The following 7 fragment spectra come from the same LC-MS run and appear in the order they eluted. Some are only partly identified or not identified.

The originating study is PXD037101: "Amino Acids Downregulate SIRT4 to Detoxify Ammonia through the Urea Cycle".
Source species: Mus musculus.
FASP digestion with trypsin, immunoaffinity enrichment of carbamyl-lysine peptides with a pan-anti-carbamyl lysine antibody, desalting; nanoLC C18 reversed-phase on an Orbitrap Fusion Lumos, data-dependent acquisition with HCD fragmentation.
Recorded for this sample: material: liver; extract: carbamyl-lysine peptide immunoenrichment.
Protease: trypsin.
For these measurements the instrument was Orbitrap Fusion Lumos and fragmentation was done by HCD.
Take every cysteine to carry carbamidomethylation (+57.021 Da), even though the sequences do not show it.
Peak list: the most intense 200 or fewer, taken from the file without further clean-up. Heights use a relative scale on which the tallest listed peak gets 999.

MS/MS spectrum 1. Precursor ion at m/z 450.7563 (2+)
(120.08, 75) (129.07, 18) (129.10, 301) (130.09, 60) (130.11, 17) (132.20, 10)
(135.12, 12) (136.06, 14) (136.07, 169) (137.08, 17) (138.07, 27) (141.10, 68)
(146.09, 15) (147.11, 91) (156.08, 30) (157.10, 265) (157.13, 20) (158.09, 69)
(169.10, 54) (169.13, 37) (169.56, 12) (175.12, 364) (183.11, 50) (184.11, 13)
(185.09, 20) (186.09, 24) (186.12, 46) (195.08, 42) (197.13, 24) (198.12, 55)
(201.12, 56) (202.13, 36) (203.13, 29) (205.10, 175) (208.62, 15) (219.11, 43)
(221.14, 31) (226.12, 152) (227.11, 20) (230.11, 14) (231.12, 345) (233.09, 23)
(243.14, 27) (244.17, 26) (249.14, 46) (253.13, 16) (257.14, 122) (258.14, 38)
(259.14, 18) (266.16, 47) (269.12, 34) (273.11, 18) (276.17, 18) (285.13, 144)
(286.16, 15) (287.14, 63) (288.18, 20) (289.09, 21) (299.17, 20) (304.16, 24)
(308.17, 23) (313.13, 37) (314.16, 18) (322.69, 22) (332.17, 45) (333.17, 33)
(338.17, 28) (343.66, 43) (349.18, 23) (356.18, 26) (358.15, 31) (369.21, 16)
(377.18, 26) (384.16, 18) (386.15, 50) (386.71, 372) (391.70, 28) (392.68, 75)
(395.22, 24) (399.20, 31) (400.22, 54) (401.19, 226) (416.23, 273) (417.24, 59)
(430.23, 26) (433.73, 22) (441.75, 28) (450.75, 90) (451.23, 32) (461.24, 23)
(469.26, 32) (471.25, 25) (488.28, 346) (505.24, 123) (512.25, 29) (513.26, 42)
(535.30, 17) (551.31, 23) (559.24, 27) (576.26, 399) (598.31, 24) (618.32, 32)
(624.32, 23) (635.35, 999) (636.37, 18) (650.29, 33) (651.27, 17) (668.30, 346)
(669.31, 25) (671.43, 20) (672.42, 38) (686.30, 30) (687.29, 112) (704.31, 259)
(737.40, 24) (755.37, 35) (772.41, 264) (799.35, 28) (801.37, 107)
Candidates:
1) KHFALER	99%
Error: +0.3 ppm
Protein match: Insulin receptor (Insr, P15208)
Observed mass: 899.498 Da
Ion assignments:
635.35 → y5
386.71 → y6++
175.12 → y1
488.28 → y4
772.41 → y6
450.75 → precursor++
120.08 → imm F
158.09 → y1-NH3
287.14 → y2-NH3
417.24 → y3
400.22 → y3-NH3
266.16 → b2
249.14 → b2-NH3
755.37 → y6-NH3
618.32 → y5-NH3
441.75 → precursor-H2O++
471.25 → y4-NH3
395.22 → b3-H2O
304.16 → y2
461.24 → internal-FALE
Further peaks fit a co-eluting peptide: VPQCPSGR, 2+, precursor 450.72. Ions: b2 197.13, y4 416.23, y5 576.26, y6 704.31, y7 801.37

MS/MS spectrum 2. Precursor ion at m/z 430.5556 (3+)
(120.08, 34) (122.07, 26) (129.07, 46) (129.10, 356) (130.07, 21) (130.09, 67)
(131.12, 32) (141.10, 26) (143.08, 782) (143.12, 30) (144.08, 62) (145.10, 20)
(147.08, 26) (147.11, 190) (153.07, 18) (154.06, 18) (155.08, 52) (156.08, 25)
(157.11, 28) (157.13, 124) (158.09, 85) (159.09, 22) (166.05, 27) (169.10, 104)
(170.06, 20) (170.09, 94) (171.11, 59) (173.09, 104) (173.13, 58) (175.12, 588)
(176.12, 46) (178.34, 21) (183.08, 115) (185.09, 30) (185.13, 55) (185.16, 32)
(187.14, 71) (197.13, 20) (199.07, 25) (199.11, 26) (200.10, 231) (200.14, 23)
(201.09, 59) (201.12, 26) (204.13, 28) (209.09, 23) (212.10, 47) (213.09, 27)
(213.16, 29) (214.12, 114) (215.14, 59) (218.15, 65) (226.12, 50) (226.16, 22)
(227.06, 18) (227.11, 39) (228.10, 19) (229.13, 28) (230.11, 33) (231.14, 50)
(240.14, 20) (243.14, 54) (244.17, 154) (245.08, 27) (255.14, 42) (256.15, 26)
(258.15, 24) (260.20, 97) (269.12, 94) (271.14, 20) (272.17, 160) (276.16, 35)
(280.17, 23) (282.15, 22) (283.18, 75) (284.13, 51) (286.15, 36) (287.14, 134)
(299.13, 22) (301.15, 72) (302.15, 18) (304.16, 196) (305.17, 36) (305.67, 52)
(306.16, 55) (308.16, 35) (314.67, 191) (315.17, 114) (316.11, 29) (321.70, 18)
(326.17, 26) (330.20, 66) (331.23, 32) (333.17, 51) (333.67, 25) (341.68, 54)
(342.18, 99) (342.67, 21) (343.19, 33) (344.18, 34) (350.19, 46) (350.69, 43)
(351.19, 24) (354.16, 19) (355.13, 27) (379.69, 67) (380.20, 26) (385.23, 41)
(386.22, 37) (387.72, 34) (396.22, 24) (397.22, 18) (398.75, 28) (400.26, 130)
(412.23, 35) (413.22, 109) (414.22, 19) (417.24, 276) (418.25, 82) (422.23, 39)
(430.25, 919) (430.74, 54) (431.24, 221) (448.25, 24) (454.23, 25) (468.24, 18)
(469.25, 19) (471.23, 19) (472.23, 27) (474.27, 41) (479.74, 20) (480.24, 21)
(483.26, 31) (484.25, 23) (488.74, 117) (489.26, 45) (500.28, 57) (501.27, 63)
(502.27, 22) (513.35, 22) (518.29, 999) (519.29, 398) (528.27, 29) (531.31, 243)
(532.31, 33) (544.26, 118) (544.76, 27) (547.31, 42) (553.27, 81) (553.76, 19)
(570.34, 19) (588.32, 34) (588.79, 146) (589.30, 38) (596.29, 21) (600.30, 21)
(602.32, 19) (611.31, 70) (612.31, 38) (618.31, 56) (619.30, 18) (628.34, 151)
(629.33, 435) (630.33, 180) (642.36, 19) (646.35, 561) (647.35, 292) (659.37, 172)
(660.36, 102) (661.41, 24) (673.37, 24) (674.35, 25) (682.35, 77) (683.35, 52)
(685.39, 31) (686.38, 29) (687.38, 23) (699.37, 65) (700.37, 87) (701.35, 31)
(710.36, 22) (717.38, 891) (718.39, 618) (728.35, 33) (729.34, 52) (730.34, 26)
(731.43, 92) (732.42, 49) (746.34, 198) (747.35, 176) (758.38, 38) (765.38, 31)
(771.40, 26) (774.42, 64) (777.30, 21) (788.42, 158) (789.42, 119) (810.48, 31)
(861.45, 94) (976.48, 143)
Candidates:
1) LAEDSDKMKPR	99%
Error: +0.3 ppm
Protein match: Arsenite methyltransferase (As3mt, Q91WU5)
Observed mass: 1288.645 Da
Ion assignments:
175.12 → y1
531.31 → y4
272.17 → y2
588.79 → y10++
976.48 → y8
157.13 → a2
544.26 → y9-H2O++
488.74 → y8++
861.45 → y7
158.09 → y1-NH3
553.27 → y9++
330.20 → y5++
774.42 → y6
185.13 → b2
176.12 → y1 M+1
255.14 → y2-NH3
422.23 → y7-H2O++
387.72 → y6++
532.31 → y4 M+1
157.11 → y1-H2O
544.76 → y9-H2O++ M+1
326.17 → y8+++
480.24 → y8-NH3++
479.74 → y8-H2O++
642.36 → y5-NH3
321.70 → y5-NH3++

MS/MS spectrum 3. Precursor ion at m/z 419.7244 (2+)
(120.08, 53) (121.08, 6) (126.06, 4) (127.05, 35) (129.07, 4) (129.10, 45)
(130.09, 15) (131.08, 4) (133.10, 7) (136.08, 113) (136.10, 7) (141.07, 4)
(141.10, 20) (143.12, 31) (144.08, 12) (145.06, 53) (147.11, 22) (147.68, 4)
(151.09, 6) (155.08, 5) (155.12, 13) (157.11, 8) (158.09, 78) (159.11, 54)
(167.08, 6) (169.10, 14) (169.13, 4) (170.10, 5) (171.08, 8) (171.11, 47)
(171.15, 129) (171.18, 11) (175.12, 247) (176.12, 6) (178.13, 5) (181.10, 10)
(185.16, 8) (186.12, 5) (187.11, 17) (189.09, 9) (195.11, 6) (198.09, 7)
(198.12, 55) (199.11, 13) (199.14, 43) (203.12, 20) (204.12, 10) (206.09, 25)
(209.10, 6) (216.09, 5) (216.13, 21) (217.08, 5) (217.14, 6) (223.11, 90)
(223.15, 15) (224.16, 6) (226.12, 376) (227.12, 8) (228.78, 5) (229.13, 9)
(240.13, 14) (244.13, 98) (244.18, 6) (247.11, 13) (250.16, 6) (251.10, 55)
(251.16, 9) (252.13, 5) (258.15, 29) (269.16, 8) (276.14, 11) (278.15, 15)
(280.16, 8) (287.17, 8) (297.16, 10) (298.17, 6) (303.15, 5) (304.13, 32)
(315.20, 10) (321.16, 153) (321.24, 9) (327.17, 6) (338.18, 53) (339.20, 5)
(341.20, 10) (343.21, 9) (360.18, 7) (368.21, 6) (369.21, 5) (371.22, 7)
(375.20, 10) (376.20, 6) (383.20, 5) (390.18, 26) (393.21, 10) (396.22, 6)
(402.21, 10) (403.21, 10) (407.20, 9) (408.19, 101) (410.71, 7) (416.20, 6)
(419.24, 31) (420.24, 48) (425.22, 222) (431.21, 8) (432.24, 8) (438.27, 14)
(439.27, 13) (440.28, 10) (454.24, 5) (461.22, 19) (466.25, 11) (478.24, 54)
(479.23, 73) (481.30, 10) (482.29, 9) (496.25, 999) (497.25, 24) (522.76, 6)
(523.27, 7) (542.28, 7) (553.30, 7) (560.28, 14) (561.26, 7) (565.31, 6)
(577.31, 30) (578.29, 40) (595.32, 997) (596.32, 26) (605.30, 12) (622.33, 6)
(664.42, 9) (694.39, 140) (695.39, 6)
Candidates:
1) GSVVASYR	99%
Error: -0.3 ppm
Protein match: Deaminated glutathione amidase (Nit1, Q8VDK1)
Observed mass: 837.434 Da
Ion assignments:
496.25 → y4
595.32 → y5
226.12 → b3-H2O
175.12 → y1
425.22 → y3
321.16 → y2-NH3
694.39 → y6
171.15 → internal-VV-CO
136.08 → imm Y
408.19 → y3-NH3
244.13 → b3
223.11 → internal-SY-CO
158.09 → y1-NH3
479.23 → y4-NH3
251.10 → internal-SY
478.24 → y4-H2O
159.11 → internal-SV-CO
338.18 → y2
145.06 → b2
171.11 → internal-VA
199.14 → internal-VV
578.29 → y5-NH3
127.05 → b2-H2O
143.12 → internal-VA-CO
577.31 → y5-H2O
258.15 → internal-VAS
596.32 → y5 M+1
497.25 → y4 M+1
216.13 → a3
187.11 → internal-SV
240.13 → internal-VAS-H2O
169.10 → internal-SV-H2O
407.20 → y3-H2O
157.11 → y1-H2O
695.39 → y6 M+1
176.12 → y1 M+1
298.17 → y5++
170.10 → internal-SV-H2O M+1

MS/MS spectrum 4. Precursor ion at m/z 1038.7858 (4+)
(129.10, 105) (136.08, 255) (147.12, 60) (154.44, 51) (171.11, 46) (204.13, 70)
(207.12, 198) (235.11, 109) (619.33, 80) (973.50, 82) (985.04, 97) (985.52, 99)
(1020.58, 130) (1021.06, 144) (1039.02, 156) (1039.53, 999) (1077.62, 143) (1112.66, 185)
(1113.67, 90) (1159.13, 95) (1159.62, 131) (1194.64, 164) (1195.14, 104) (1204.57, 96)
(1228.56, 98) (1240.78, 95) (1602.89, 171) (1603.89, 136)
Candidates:
1) AYGSYEELAKDPNVEVAYIATQHPQHKPAVLLCLAAGK	60%
Observed mass: 4151.114 Da
Ion assignments:
136.08 → imm Y
207.12 → a2
1112.66 → y11
1602.89 → y15
1603.89 → y15 M+1
1020.58 → y19++
235.11 → b2
129.10 → y1-H2O
985.04 → y18++
619.33 → y6
204.13 → y2
171.11 → internal-VA

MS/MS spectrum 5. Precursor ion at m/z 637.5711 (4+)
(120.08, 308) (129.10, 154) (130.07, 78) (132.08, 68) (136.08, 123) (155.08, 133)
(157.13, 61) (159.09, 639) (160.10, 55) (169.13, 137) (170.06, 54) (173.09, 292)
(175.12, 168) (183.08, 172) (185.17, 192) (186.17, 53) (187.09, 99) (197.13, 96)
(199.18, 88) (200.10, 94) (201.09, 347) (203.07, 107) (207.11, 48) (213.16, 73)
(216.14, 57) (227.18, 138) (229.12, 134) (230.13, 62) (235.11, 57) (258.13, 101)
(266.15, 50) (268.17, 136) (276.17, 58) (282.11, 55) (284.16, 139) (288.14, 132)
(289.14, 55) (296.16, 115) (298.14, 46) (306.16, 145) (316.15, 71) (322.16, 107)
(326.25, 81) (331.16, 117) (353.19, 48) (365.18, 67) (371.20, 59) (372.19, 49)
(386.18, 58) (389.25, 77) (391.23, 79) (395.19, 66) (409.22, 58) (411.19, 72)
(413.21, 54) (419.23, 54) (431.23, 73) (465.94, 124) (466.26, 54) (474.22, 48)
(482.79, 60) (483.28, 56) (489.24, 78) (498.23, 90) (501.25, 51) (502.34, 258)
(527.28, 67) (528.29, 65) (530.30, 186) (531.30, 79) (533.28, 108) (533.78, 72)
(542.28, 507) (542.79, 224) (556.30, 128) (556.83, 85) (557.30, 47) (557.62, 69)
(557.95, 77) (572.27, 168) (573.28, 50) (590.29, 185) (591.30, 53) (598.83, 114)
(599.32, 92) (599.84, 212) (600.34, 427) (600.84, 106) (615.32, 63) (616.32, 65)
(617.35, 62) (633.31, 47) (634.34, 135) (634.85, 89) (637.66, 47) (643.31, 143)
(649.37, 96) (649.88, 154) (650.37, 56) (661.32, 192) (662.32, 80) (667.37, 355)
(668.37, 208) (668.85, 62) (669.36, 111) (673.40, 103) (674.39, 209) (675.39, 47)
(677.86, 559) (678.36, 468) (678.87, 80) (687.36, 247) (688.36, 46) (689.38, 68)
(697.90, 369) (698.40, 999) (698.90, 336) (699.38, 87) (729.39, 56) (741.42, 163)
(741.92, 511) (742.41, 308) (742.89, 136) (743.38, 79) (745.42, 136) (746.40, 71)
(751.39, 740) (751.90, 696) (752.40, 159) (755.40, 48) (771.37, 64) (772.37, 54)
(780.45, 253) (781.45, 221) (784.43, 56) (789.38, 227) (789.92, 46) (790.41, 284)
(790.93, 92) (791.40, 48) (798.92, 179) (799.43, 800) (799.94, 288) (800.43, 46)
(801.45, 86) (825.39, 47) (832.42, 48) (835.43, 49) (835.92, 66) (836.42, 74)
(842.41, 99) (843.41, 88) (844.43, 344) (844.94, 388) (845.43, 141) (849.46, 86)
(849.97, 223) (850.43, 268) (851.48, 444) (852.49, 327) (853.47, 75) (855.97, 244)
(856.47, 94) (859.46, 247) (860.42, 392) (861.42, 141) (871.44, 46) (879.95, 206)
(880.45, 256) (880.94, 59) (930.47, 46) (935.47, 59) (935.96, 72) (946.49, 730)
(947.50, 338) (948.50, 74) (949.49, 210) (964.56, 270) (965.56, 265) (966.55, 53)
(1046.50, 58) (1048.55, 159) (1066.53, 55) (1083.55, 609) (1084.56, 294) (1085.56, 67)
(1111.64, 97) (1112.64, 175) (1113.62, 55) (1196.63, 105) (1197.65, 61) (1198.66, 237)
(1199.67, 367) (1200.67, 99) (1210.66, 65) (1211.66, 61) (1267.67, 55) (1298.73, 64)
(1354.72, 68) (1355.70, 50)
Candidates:
1) SKDSATAQAWFSAIHSNAGDLLTR	99%
Error: +1.5 ppm
Protein match: Beta-1-syntrophin (Sntb1, Q99L88)
Observed mass: 2546.255 Da
Ion assignments:
751.39 → y14++
946.49 → y9
751.90 → y14++ M+1
159.09 → imm W
1083.55 → y10
677.86 → y13++
542.28 → y10++
678.36 → y13++ M+1
600.34 → y5-NH3
844.94 → y15++ M+1
201.09 → b4-NH3++
844.43 → y15++
947.50 → y9 M+1
120.08 → imm F
1084.56 → y10 M+1
173.09 → internal-AT
502.34 → y4
880.45 → y16++ M+1
859.46 → y8
789.38 → b8
542.79 → y10++ M+1
674.39 → y6
879.95 → y16++
661.32 → b7
590.29 → b6
175.12 → y1
572.27 → b6-H2O
752.40 → y14++ M+2
643.31 → b7-H2O
227.18 → internal-LL
745.42 → y7
634.34 → y12++
229.12 → internal-DL
155.08 → internal-AT-H2O
331.16 → b3
598.83 → y11++
533.28 → y10-H2O++
322.16 → b7-H2O++
203.07 → internal-DS
1196.63 → y11
258.13 → internal-AW
842.41 → b9-H2O
200.10 → internal-AQ
634.85 → y12++ M+1
199.18 → internal-LL-CO
662.32 → b7 M+1
678.87 → y13++ M+2
389.25 → y3
948.50 → y9 M+2
836.42 → y15-NH3++ M+1
533.78 → y10-H2O++ M+1
1354.72 → y13
1085.56 → y10 M+2
835.92 → y15-NH3++
395.19 → b8++
771.37 → b8-H2O
668.85 → y13-H2O++
230.13 → internal-AW-CO
1197.65 → y11 M+1
935.47 → y17-NH3++
386.18 → b8-H2O++
1046.50 → b10
276.17 → y2
409.22 → internal-SAIH
216.14 → b2
235.11 → internal-FS
1066.53 → y10-NH3
1267.67 → y12
160.10 → imm W M+1
419.23 → internal-FSAI
772.37 → b8-H2O M+1
591.30 → b6 M+1
835.43 → y15-H2O++
207.11 → internal-FS-CO
633.31 → precursor-NH3++++
675.39 → y6 M+1
871.44 → y16-NH3++

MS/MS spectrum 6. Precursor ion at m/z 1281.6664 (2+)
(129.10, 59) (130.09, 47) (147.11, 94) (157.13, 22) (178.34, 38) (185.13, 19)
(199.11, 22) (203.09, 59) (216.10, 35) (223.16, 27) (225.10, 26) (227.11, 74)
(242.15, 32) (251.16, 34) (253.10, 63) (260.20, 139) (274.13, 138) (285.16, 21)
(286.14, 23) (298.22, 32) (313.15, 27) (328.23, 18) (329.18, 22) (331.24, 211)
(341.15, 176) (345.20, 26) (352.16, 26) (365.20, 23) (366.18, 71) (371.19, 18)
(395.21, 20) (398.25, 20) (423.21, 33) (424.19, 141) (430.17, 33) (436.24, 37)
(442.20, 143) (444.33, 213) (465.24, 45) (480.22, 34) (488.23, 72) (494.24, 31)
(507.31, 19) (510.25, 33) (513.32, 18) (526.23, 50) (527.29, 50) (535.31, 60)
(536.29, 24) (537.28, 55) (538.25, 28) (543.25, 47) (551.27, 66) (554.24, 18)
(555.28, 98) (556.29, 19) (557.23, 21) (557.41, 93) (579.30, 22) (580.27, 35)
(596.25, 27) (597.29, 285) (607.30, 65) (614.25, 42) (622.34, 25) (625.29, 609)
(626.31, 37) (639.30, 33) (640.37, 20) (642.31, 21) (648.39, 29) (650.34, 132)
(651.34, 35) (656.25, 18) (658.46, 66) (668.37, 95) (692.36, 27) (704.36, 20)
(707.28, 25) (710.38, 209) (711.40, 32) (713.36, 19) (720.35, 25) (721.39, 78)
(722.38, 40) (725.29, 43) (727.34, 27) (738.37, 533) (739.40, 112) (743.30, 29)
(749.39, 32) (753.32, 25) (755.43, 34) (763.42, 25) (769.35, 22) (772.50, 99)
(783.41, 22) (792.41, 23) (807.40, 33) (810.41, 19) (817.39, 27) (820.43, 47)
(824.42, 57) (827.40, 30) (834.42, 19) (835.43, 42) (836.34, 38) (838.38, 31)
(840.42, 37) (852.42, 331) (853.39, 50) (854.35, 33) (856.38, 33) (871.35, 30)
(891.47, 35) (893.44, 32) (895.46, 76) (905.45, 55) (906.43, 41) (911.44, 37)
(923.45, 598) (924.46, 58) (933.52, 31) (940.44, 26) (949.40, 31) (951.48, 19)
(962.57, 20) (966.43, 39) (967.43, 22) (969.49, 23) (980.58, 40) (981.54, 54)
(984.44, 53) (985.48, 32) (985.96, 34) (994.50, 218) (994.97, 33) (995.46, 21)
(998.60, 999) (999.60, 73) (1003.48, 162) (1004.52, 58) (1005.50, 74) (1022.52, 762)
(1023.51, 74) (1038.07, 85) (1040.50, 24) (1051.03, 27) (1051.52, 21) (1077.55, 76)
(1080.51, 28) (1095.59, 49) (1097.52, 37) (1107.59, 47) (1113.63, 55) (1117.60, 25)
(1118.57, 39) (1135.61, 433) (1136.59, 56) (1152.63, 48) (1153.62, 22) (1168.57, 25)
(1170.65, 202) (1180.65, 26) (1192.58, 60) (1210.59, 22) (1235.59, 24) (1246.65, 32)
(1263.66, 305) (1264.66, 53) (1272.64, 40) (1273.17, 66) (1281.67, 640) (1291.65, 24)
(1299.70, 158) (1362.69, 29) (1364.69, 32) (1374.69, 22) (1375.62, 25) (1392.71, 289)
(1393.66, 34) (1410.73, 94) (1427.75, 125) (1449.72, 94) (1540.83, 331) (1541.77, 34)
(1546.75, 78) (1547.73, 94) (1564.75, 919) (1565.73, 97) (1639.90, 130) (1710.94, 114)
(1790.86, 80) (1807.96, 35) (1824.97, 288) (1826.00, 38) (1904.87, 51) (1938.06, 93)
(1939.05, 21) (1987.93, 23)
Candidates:
1) MAAVDHINAVLQEGDPENTLLALK	99%
Error: +0.9 ppm
Protein match: Ras GTPase-activating-like protein IQGAP2 (Iqgap2, Q3UQ44)
Observed mass: 2561.318 Da
Ion assignments:
998.60 → y9
1564.75 → b15
1022.52 → b10
1281.67 → precursor++
625.29 → b6
923.45 → b9
738.37 → b7
1135.61 → b11
1540.83 → y14
852.42 → b8
1263.66 → b12
1392.71 → b13
1824.97 → y17
597.29 → a6
444.33 → y4
331.24 → y3
710.38 → a7
1170.65 → y11
341.15 → internal-PEN
1003.48 → b19++
1299.70 → y12
260.20 → y2
274.13 → b3
650.34 → y12++
1639.90 → y15
1427.75 → y13
1710.94 → y16
772.50 → y7
555.28 → internal-PENTL
668.37 → internal-PENTLL
147.11 → y1
1547.73 → b15-NH3
1410.73 → y13-NH3
1449.72 → b14
557.41 → y5
1938.06 → y18
1038.07 → y19++
1790.86 → b17
1546.75 → b15-H2O
895.46 → a9
227.11 → internal-PE
1005.50 → b10-NH3
999.60 → y9 M+1
488.23 → b5
658.46 → y6
1273.17 → precursor-NH3++
253.10 → internal-DH
129.10 → y1-H2O
203.09 → b2
1004.52 → b10-H2O
924.46 → b9 M+1
824.42 → a8
1136.59 → y21-NH3++
1113.63 → y10
905.45 → b9-H2O
1264.66 → b12 M+1
1904.87 → b18
1095.59 → y20++
1152.63 → y11-H2O
130.09 → y1-NH3
906.43 → b9-NH3
980.58 → y9-H2O
1118.57 → b11-NH3
1807.96 → y17-NH3
216.10 → internal-NT
480.22 → internal-DHIN
251.16 → internal-HI
430.17 → internal-QEGD
994.97 → b19-NH3++
298.22 → internal-LLA
1246.65 → b12-NH3
242.15 → internal-LQ
223.16 → internal-HI-CO
1051.03 → b20-H2O++
1180.65 → y22++
225.10 → internal-DH-CO
352.16 → internal-VDH
720.35 → b7-H2O
1117.60 → b11-H2O
286.14 → internal-AVD
365.20 → internal-HIN
1987.93 → b19-H2O
199.11 → internal-PE-CO
1153.62 → y11-NH3
157.13 → internal-LA-CO
1374.69 → b13-H2O
285.16 → internal-NAV
1051.52 → b20-H2O++ M+1
398.25 → internal-INAV
185.13 → internal-LA
556.29 → internal-PENTL M+1

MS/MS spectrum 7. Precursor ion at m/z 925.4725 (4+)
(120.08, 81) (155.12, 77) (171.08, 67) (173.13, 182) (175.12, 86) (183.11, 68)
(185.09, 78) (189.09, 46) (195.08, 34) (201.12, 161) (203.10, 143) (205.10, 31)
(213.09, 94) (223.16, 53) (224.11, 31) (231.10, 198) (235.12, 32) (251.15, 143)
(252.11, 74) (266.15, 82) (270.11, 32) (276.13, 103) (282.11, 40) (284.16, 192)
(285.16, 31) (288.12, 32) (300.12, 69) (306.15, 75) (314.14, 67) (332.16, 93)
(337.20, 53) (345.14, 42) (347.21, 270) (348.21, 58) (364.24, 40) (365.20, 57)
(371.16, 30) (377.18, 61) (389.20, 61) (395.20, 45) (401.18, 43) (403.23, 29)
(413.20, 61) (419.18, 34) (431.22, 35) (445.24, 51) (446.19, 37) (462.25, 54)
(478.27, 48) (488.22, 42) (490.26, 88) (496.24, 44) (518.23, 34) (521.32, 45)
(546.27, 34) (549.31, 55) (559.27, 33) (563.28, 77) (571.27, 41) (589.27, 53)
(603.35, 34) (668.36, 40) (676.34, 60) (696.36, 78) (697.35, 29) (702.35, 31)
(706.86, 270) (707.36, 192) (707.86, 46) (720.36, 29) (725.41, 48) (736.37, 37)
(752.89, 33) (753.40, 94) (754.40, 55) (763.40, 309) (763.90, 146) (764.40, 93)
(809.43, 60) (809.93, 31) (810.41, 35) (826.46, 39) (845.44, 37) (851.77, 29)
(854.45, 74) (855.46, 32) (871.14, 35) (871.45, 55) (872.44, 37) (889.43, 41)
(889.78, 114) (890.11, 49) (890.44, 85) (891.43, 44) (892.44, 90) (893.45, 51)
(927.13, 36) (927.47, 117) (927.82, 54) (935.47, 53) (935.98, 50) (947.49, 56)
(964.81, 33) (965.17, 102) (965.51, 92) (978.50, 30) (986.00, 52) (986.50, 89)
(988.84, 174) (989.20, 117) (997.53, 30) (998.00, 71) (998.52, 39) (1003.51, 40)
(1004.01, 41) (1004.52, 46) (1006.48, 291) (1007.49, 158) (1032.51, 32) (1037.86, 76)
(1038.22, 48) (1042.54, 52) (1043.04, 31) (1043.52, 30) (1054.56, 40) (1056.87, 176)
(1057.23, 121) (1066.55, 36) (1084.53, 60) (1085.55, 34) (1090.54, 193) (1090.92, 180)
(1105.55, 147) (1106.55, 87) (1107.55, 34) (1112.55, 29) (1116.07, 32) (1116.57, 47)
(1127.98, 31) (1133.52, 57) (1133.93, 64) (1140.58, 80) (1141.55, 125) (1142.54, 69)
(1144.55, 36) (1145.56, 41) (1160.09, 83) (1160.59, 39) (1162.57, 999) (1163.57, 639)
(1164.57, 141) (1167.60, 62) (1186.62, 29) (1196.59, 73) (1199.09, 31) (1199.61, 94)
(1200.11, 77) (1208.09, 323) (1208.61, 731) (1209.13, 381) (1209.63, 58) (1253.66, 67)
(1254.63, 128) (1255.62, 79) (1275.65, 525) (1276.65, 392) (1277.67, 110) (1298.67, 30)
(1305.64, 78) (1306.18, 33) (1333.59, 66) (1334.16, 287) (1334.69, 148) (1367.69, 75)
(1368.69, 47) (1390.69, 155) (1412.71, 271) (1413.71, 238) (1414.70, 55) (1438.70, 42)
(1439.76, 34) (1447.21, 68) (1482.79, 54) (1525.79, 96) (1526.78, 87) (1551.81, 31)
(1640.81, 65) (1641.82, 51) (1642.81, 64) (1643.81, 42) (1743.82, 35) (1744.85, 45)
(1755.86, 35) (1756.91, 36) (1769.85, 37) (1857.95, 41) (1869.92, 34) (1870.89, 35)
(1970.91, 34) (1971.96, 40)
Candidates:
1) LSTETGFALLGGHPSFLTTQDIHLGVNESLTDTAR	99%
Error: +0.6 ppm
Protein match: Ornithine transcarbamylase, mitochondrial (Otc, P11725)
Observed mass: 3697.861 Da
Ion assignments:
1162.57 → y11
1163.57 → y11 M+1
1275.65 → y12
1276.65 → y12 M+1
763.40 → y7
1006.48 → y9
1412.71 → y13
347.21 → y3
706.86 → y13++
1413.71 → y13 M+1
707.36 → y13++ M+1
284.16 → b3-H2O
173.13 → a2
201.12 → b2
1007.49 → y9 M+1
1105.55 → y10
1164.57 → y11 M+2
927.47 → y26+++ M+1
276.13 → internal-GFA
1525.79 → y14
1199.61 → y22-NH3++
764.40 → y7 M+1
892.44 → y8
986.50 → y18++ M+1
1526.78 → y14 M+1
1106.55 → y10 M+1
175.12 → y1
120.08 → imm F
1200.11 → y22-NH3++ M+1
563.28 → y5
306.15 → internal-TGF
252.11 → internal-GGH
183.11 → b2-H2O
1640.81 → y15
1642.81 → y15 M+2
377.18 → internal-TGFA
413.20 → b4-H2O
348.21 → y3 M+1
1414.70 → y13 M+2
935.47 → y17++
1042.54 → y19++
986.00 → y18++
1641.82 → y15 M+1
445.24 → internal-PSFL
893.45 → y8 M+1
1116.57 → y20++ M+1
1643.81 → y15 M+3
345.14 → internal-TQD
571.27 → b6-H2O
1145.56 → y11-H2O M+1
889.43 → y25+++
364.24 → internal-IHL
446.19 → internal-TTQD
927.13 → y26+++
1144.55 → y11-H2O
431.22 → b4
1107.55 → y10 M+2
1869.92 → y17
1116.07 → y20++
285.16 → b3-H2O M+1
1043.04 → y19++ M+1
1199.09 → y22-H2O++